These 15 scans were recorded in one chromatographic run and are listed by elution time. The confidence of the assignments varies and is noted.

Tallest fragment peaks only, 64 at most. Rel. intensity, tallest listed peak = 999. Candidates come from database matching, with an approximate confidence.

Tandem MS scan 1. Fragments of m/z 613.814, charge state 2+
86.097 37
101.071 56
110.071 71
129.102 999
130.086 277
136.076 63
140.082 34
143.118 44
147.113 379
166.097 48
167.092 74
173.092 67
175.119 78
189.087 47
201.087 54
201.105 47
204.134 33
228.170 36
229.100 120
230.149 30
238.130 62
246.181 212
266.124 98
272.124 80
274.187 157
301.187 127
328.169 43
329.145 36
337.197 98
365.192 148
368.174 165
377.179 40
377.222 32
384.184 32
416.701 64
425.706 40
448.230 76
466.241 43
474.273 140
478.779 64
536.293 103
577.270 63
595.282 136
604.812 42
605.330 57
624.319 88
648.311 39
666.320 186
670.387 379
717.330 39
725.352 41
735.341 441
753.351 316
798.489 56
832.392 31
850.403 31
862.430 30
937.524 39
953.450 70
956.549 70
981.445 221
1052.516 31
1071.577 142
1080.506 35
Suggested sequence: (cam)-HAVTEASPMVK
ID confidence: toss-up, 55%
Alternatives: H(cam)AVTEASPMVK (long shot, 15%); none of these (long shot, 30%)
Peak labels, taking the likeliest candidate: 147.113 [y1], 246.181 [y2], 377.222 [y3], 474.273 [y4], 862.430 [y8], 266.124 [b2], 365.192 [b3], 466.241 [b4], 595.282 [b5], 666.320 [b6], 753.351 [b7], 377.179 [b7++], 850.403 [b8], 425.706 [b8++], 981.445 [b9], 1080.506 [b10], 129.102 [y1-H2O], 130.086 [y1-NH3], 228.170 [y2-H2O], 448.230 [b4-H2O], 577.270 [b5-H2O], 648.311 [b6-H2O], 735.341 [b7-H2O], 368.174 [b7-H2O++], 832.392 [b8-H2O], 416.701 [b8-H2O++], 167.092 [a1], 238.130 [a2], 337.197 [a3], 725.352 [a7], 953.450 [a9], 1052.516 [a10], 604.812 [precursor-H2O++], 173.092 [internal EA-CO], 201.087 [internal EA], 201.105 [internal PM-CO], 229.100 [internal PM], 328.169 [internal PMV], 110.071 [imm. H]

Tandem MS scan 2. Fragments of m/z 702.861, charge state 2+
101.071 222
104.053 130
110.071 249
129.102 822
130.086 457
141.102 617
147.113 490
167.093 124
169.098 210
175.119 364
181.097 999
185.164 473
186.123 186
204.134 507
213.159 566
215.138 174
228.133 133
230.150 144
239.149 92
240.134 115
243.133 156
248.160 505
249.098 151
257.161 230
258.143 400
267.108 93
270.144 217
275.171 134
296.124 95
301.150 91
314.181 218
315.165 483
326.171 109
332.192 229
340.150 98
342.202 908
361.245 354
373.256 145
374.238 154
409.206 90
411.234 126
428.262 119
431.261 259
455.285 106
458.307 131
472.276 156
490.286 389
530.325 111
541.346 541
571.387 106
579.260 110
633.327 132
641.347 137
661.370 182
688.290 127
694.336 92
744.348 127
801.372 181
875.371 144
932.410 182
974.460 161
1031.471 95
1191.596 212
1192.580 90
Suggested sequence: K(cam)DDGNTIMVVQK
ID confidence: long shot, 30%
Alternatives: none of these (likely, 70%)
Peak labels: 147.113 [y1], 275.171 [y2], 374.238 [y3], 301.150 [b2], 688.290 [b6], 801.372 [b7], 932.410 [b8], 1031.471 [b9], 129.102 [y1-H2O], 130.086 [y1-NH3], 257.161 [y2-H2O], 258.143 [y2-NH3], 101.071 [imm. Q], 104.053 [imm. M]

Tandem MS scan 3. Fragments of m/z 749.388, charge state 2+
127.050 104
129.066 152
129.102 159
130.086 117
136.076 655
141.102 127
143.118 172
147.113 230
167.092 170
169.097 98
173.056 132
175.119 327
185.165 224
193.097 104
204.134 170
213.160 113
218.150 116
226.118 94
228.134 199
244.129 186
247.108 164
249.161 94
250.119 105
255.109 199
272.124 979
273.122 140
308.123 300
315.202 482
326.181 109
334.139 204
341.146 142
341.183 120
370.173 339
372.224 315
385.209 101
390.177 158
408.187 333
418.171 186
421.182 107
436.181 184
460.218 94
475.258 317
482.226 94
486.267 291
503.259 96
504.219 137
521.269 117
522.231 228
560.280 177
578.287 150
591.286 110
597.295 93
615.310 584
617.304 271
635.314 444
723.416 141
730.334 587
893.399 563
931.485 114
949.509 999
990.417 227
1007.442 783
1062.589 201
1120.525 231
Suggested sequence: GASGYLPEH(cam)TLPAK
ID confidence: likely, 70%
Alternatives: none of these (long shot, 30%)
Peak labels: 147.113 [y1], 218.150 [y2], 315.202 [y3], 723.416 [y6], 949.509 [y8], 475.258 [y8++], 1062.589 [y9], 129.066 [b2], 273.122 [b4], 436.181 [b5], 129.102 [y1-H2O], 130.086 [y1-NH3], 255.109 [b4-H2O], 418.171 [b5-H2O], 408.187 [a5], 308.123 [internal SGY], 421.182 [internal PEH(cam)], 522.231 [internal PEH(cam)T], 635.314 [internal PEH(cam)TL], 136.076 [imm. Y]

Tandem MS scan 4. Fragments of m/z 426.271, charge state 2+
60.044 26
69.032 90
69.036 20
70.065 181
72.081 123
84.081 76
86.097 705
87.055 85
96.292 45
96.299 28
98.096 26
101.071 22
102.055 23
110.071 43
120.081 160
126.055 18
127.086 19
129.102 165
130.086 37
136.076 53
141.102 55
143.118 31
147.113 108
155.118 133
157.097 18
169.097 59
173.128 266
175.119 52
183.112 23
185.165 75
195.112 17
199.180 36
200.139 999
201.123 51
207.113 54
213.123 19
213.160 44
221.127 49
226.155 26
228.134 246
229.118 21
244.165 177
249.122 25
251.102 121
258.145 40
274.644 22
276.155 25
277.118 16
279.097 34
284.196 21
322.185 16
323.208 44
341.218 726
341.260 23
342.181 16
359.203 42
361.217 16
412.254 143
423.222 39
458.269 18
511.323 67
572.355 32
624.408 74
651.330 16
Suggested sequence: (cam)-GLIVAPPK
ID confidence: likely, 75%
Alternatives: none of these (long shot, 25%)
Peak labels: 147.113 [y1], 244.165 [y2], 412.254 [y4], 624.408 [y6], 228.134 [b2], 341.218 [b3], 511.323 [b5], 129.102 [y1-H2O], 130.086 [y1-NH3], 226.155 [y2-H2O], 323.208 [b3-H2O], 87.055 [a1], 200.139 [a2], 141.102 [internal AP-CO], 169.097 [internal AP], 185.165 [internal IV-CO], 195.112 [internal PP], 213.160 [internal IV], 284.196 [internal IVA], 70.065 [imm. P], 72.081 [imm. V], 84.081 [imm. K-NH3], 86.097 [imm. L/I]

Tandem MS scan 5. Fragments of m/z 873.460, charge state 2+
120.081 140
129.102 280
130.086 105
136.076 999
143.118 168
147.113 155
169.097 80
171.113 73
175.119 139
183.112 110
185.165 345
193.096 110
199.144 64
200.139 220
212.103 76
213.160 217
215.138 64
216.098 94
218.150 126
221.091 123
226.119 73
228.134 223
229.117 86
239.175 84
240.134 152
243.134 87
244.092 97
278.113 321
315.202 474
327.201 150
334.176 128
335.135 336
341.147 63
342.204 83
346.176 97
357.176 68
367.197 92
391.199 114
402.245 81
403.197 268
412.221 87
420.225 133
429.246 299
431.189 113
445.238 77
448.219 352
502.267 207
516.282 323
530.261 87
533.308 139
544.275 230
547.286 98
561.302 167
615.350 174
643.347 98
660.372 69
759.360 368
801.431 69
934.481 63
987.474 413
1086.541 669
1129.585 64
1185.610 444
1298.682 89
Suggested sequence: LGYNLVVLDSQN(deam)NPAK
ID confidence: very likely, 90%
Backbone bonds with an ion: 12 of 15 | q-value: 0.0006
Peak labels: 147.113 [y1], 218.150 [y2], 315.202 [y3], 429.246 [y4], 544.275 [y5], 759.360 [y7], 987.474 [y9], 1086.541 [y10], 1185.610 [y11], 171.113 [b2], 334.176 [b3], 448.219 [b4], 561.302 [b5], 660.372 [b6], 129.102 [y1-H2O], 130.086 [y1-NH3], 200.139 [y2-H2O], 412.221 [y4-NH3], 431.189 [b4-NH3], 643.347 [b6-NH3], 143.118 [a2], 420.225 [a4], 533.308 [a5], 169.097 [internal PA], 185.165 [internal LV-CO], 193.096 [internal GY-CO], 199.144 [internal VV], 212.103 [internal NP], 213.160 [internal LV], 216.098 [internal SQ], 221.091 [internal GY], 228.134 [internal NL], 229.117 [internal LD], 244.092 [internal QN(deam)], 278.113 [internal YN], 327.201 [internal NLV], 335.135 [internal GYN], 391.199 [internal YNL], 136.076 [imm. Y]

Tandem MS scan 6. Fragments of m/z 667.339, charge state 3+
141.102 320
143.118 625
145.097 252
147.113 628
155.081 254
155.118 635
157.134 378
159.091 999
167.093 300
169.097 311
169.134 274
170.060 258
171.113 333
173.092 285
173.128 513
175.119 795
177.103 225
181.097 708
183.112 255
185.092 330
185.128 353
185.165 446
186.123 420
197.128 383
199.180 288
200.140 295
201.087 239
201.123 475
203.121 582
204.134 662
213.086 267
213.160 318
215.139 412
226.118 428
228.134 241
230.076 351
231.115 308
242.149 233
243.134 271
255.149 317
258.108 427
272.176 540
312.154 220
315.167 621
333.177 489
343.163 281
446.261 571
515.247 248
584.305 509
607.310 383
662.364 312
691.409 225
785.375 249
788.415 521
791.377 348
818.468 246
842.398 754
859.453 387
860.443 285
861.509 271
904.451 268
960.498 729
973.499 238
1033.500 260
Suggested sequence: DKSLYMTTVTADNILEGK at M+1
ID confidence: very likely, 90%
Backbone bonds with an ion: 8 of 17 | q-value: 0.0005
Peak labels: 147.113 [y1], 204.134 [y2], 333.177 [y3], 167.093 [y3++], 446.261 [y4], 788.415 [y7], 859.453 [y8], 960.498 [y9], 607.310 [b5], 186.123 [y2-H2O], 315.167 [y3-H2O], 226.118 [b2-H2O], 343.163 [internal DNI]

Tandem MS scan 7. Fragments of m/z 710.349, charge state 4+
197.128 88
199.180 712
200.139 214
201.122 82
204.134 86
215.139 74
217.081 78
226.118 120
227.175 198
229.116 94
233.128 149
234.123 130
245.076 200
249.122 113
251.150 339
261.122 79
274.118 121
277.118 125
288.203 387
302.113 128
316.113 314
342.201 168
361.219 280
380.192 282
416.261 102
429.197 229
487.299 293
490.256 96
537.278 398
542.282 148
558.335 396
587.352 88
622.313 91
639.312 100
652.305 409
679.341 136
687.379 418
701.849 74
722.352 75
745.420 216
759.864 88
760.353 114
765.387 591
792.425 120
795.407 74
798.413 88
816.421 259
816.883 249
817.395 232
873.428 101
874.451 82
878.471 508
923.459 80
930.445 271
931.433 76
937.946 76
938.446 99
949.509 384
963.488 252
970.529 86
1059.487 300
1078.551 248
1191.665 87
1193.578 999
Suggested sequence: IHELEGLMMQHAQNLEFEEAAQIR at M+1
ID confidence: near certain, 99%
Backbone bonds with an ion: 16 of 23 | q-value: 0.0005
Peak labels: 288.203 [y2], 416.261 [y3], 487.299 [y4], 558.335 [y5], 687.379 [y6], 816.421 [y7], 963.488 [y8], 251.150 [b2], 380.192 [b3], 622.313 [b5], 679.341 [b6], 792.425 [b7], 923.459 [b8], 759.864 [b13++], 816.883 [b14++], 873.428 [b15++], 937.946 [b16++], 798.413 [y7-H2O], 429.197 [internal ELEG], 938.446 [b16++ M+1]

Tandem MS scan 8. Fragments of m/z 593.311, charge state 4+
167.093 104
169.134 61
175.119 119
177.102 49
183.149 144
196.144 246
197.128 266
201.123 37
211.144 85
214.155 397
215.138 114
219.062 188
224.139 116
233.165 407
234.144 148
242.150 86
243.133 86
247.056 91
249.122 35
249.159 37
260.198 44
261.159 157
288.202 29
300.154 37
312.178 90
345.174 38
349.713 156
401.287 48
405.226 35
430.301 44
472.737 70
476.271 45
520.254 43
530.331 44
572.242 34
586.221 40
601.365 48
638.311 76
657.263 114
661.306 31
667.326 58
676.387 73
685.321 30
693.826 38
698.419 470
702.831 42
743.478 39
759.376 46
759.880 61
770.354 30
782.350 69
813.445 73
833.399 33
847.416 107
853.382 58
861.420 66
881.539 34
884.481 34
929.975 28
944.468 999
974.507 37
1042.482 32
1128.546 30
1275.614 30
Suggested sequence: unassigned

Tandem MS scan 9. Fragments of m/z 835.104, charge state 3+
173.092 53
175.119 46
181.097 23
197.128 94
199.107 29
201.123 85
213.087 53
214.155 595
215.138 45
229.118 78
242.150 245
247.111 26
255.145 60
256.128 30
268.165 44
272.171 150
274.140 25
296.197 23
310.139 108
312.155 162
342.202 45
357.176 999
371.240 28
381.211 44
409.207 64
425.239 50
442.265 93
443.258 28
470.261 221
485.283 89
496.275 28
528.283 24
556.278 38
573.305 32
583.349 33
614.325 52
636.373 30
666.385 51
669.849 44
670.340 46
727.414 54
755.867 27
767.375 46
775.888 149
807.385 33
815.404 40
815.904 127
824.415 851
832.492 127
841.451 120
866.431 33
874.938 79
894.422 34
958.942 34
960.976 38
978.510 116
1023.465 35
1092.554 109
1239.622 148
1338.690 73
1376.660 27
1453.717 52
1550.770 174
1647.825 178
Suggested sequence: (cam)-ALDILTATPPDVFNHNLENVPR
ID confidence: likely, 75%
Alternatives: none of these (long shot, 25%)
Peak labels: 175.119 [y1], 272.171 [y2], 371.240 [y3], 485.283 [y4], 614.325 [y5], 727.414 [y6], 841.451 [y7], 978.510 [y8], 1092.554 [y9], 1239.622 [y10], 1338.690 [y11], 669.849 [y11++], 1453.717 [y12], 1550.770 [y13], 775.888 [y13++], 1647.825 [y14], 824.415 [y14++], 874.938 [y15++], 960.976 [y17++], 242.150 [b2], 357.176 [b3], 470.261 [b4], 583.349 [b5], 255.145 [y2-NH3], 767.375 [y13-NH3++], 815.404 [y14-H2O++], 815.904 [y14-NH3++], 866.431 [y15-NH3++], 666.385 [b6-H2O], 214.155 [a2], 442.265 [a4], 173.092 [internal TA], 181.097 [internal TP-H2O], 197.128 [internal VP], 199.107 [internal TP], 201.123 [internal LD-CO], 213.087 [internal PD], 215.138 [internal LT], 229.118 [internal LD], 256.128 [internal TAT-H2O], 274.140 [internal TAT], 310.139 [internal PPD], 312.155 [internal PDV], 342.202 [internal LDI], 409.207 [internal PPDV], 556.278 [internal PPDVF]

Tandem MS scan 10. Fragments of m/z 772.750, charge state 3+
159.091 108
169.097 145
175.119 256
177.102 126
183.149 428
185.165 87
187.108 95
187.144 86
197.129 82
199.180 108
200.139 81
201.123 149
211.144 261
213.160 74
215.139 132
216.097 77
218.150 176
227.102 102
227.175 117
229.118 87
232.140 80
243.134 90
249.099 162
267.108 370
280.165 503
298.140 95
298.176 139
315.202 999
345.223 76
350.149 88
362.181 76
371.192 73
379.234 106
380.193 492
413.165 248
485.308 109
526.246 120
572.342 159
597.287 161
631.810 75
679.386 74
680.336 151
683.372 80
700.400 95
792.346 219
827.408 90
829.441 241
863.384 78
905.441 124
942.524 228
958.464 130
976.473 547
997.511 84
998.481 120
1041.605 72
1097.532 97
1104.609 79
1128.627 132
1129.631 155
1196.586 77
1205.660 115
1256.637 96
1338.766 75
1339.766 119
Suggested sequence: EHIPEADLAPLSVLEQSGLPAK at M+2
ID confidence: near certain, 99%
Backbone bonds with an ion: 13 of 21 | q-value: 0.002
Peak labels: 218.150 [y2], 315.202 [y3], 485.308 [y5], 572.342 [y6], 700.400 [y7], 829.441 [y8], 942.524 [y9], 1128.627 [y11], 1338.766 [y13], 267.108 [b2], 380.193 [b3], 792.346 [b7], 905.441 [b8], 976.473 [b9], 200.139 [y2-H2O], 201.123 [y2-NH3], 298.176 [y3-NH3], 683.372 [y7-NH3], 249.099 [b2-H2O], 362.181 [b3-H2O], 958.464 [b9-H2O], 169.097 [internal AP], 183.149 [internal IP-CO], 185.165 [internal VL-CO], 187.108 [internal SV], 211.144 [internal IP], 213.160 [internal VL], 215.139 [internal LE-CO], 216.097 [internal QS], 227.102 [internal PE], 229.118 [internal DL], 243.134 [internal LE], 298.140 [internal PEA], 371.192 [internal LEQ], 413.165 [internal PEAD], 597.287 [internal PEADLA], 1129.631 [y11 M+1], 1339.766 [y13 M+1]

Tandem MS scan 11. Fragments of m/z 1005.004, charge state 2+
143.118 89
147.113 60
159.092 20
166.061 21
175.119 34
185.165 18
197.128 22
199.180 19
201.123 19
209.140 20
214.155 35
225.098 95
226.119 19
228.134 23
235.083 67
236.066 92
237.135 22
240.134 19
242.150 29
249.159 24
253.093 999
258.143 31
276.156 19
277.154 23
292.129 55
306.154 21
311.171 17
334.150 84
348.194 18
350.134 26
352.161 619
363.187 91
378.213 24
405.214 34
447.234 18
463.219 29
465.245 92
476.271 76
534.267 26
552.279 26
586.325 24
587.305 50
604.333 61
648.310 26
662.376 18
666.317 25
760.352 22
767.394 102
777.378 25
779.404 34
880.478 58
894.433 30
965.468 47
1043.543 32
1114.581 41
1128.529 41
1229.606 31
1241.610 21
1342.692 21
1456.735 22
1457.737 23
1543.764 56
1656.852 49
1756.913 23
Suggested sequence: DHVLSNLDAYLYQLSEK at M+1
ID confidence: near certain, 99%
Backbone bonds with an ion: 15 of 16 | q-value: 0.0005
Peak labels: 147.113 [y1], 276.156 [y2], 363.187 [y3], 476.271 [y4], 604.333 [y5], 767.394 [y6], 880.478 [y7], 1043.543 [y8], 1114.581 [y9], 1229.606 [y10], 1342.692 [y11], 1456.735 [y12], 1543.764 [y13], 1656.852 [y14], 253.093 [b2], 352.161 [b3], 465.245 [b4], 552.279 [b5], 666.317 [b6], 779.404 [b7], 894.433 [b8], 965.468 [b9], 1128.529 [b10], 1241.610 [b11], 258.143 [y2-H2O], 586.325 [y5-H2O], 587.305 [y5-NH3], 235.083 [b2-H2O], 334.150 [b3-H2O], 447.234 [b4-H2O], 534.267 [b5-H2O], 648.310 [b6-H2O], 225.098 [a2], 201.123 [internal LS], 209.140 [internal HV-CO], 214.155 [internal QL-CO], 228.134 [internal NL], 237.135 [internal HV], 242.150 [internal QL], 249.159 [internal YL-CO], 277.154 [internal YL], 292.129 [internal YQ], 348.194 [internal AYL], 350.134 [internal DAY], 405.214 [internal LYQ], 463.219 [internal LDAY], 1457.737 [y12 M+1]

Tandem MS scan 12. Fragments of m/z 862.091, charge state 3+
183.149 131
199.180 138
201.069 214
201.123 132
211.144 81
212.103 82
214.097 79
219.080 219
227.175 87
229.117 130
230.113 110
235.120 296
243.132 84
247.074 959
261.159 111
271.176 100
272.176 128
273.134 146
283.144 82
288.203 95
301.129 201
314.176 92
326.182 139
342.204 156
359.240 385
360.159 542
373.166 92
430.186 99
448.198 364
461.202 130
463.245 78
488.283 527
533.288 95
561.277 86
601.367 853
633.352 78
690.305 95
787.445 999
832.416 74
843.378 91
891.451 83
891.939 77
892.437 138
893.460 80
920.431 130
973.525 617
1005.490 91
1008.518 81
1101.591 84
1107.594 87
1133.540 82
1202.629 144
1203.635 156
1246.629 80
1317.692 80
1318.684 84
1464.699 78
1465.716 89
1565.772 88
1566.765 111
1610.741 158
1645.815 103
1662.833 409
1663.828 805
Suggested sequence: MDIIFYHPTFDTQWWIEALR at M+2
ID confidence: near certain, 99%
Backbone bonds with an ion: 12 of 19 | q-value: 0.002
Peak labels: 288.203 [y2], 359.240 [y3], 488.283 [y4], 601.367 [y5], 787.445 [y6], 973.525 [y7], 1101.591 [y8], 1202.629 [y9], 1565.772 [y12], 1662.833 [y13], 247.074 [b2], 360.159 [b3], 920.431 [b7], 271.176 [y2-NH3], 891.939 [y14-NH3++], 219.080 [a2], 892.437 [a7], 199.180 [internal II-CO], 201.123 [internal DI-CO], 212.103 [internal TQ-H2O], 227.175 [internal II], 229.117 [internal DI], 230.113 [internal TQ], 235.120 [internal HP], 243.132 [internal IE], 261.159 [internal IF], 273.134 [internal YH-CO], 301.129 [internal YH], 342.204 [internal DII], 373.166 [internal WW], 448.198 [internal FYH], 461.202 [internal PTFD], 561.277 [internal IFYH], 690.305 [internal PTFDTQ], 1203.635 [y9 M+1], 1566.765 [y12 M+1], 1663.828 [y13 M+1]

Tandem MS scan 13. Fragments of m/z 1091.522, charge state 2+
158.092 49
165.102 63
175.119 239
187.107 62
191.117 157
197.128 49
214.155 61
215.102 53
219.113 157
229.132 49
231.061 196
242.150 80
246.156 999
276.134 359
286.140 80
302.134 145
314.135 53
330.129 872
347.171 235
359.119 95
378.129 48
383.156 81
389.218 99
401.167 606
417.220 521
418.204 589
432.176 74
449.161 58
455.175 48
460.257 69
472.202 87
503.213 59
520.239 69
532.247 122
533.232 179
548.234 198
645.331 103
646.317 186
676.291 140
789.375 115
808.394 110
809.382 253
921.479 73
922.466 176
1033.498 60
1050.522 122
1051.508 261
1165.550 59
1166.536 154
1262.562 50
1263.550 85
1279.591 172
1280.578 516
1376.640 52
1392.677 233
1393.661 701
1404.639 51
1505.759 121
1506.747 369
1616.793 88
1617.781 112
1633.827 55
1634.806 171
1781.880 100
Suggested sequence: DDVAFQIINDELYLDGN(deam)AR
ID confidence: near certain, 98%
Backbone bonds with an ion: 16 of 18 | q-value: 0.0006
Peak labels: 175.119 [y1], 246.156 [y2], 418.204 [y4], 533.232 [y5], 646.317 [y6], 809.382 [y7], 922.466 [y8], 1051.508 [y9], 1166.536 [y10], 1280.578 [y11], 1393.661 [y12], 1506.747 [y13], 1634.806 [y14], 1781.880 [y15], 231.061 [b2], 330.129 [b3], 401.167 [b4], 548.234 [b5], 676.291 [b6], 789.375 [b7], 158.092 [y1-NH3], 229.132 [y2-NH3], 1033.498 [y9-H2O], 1262.562 [y11-H2O], 1263.550 [y11-NH3], 1376.640 [y12-NH3], 1616.793 [y14-H2O], 1617.781 [y14-NH3], 383.156 [b4-H2O], 302.134 [a3], 520.239 [a5], 187.107 [internal DV-CO], 191.117 [internal AF-CO], 214.155 [internal QI-CO], 215.102 [internal DV], 219.113 [internal AF], 242.150 [internal QI], 276.134 [internal FQ], 286.140 [internal DVA], 347.171 [internal AFQ], 359.119 [internal NDE], 389.218 [internal FQI], 460.257 [internal AFQI], 472.202 [internal INDE]

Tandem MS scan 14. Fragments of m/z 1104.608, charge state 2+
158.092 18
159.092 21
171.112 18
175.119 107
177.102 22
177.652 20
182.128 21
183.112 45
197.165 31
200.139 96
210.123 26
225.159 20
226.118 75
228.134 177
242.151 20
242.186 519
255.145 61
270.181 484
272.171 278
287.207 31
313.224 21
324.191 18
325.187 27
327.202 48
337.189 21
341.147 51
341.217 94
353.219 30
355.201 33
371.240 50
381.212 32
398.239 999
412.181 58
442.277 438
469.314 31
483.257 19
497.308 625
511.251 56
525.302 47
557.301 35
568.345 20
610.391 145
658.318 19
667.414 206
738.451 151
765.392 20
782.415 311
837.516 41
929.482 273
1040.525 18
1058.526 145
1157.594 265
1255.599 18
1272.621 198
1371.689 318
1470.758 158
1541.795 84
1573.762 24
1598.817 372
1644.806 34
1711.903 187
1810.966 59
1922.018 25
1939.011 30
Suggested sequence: (cam)-IVQVIGAVVDVEFPQDAVPR
ID confidence: very likely, 90%
Backbone bonds with an ion: 18 of 19 | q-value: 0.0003
Peak labels: 175.119 [y1], 272.171 [y2], 371.240 [y3], 442.277 [y4], 557.301 [y5], 782.415 [y7], 929.482 [y8], 1058.526 [y9], 1157.594 [y10], 1272.621 [y11], 1371.689 [y12], 1470.758 [y13], 1541.795 [y14], 1598.817 [y15], 1711.903 [y16], 1810.966 [y17], 1939.011 [y18], 171.112 [b1], 270.181 [b2], 398.239 [b3], 497.308 [b4], 610.391 [b5], 667.414 [b6], 738.451 [b7], 837.516 [b8], 158.092 [y1-NH3], 255.145 [y2-NH3], 765.392 [y7-NH3], 1040.525 [y9-H2O], 1255.599 [y11-NH3], 381.212 [b3-NH3], 242.186 [a2], 469.314 [a4], 200.139 [internal VQ-CO], 226.118 [internal PQ], 228.134 [internal VQ], 242.151 [internal IGA], 327.202 [internal VQV], 341.147 [internal PQD], 341.217 [internal QVI], 412.181 [internal PQDA], 511.251 [internal PQDAV]

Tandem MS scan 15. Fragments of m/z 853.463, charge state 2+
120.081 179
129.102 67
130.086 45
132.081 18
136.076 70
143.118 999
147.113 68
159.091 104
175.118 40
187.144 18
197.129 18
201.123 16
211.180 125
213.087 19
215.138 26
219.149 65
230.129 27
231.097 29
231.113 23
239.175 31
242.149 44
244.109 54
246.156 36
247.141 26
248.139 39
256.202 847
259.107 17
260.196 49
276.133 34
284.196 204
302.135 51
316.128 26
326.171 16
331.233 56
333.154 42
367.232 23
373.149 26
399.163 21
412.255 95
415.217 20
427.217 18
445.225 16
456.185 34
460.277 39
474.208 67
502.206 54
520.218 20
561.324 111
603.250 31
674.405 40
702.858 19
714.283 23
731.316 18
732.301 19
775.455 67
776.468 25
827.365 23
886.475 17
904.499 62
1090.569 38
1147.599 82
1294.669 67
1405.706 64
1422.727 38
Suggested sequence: (cam)-LIQFGWETITEALK
ID confidence: likely, 70%
Alternatives: none of these (long shot, 30%)
Peak labels: 147.113 [y1], 260.196 [y2], 331.233 [y3], 460.277 [y4], 561.324 [y5], 674.405 [y6], 775.455 [y7], 904.499 [y8], 1090.569 [y9], 1147.599 [y10], 1294.669 [y11], 1422.727 [y12], 284.196 [b2], 412.255 [b3], 129.102 [y1-H2O], 130.086 [y1-NH3], 1405.706 [y12-NH3], 702.858 [y12-H2O++], 143.118 [a1], 256.202 [a2], 187.144 [internal TI-CO], 197.129 [internal TI-H2O], 213.087 [internal ET-H2O], 215.138 [internal TI], 231.097 [internal ET], 242.149 [internal IQ], 244.109 [internal GW], 248.139 [internal QF-CO], 276.133 [internal QF], 302.135 [internal TEA], 316.128 [internal WE], 333.154 [internal QFG], 373.149 [internal GWE], 415.217 [internal ITEA], 445.225 [internal ETIT], 520.218 [internal FGWE], 120.081 [imm. F], 159.091 [imm. W]

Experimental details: The sample was taken from Escherichia coli. The digesting enzyme was trypsin. The instrument in this experiment was Q Exactive; ions were fragmented by HCD.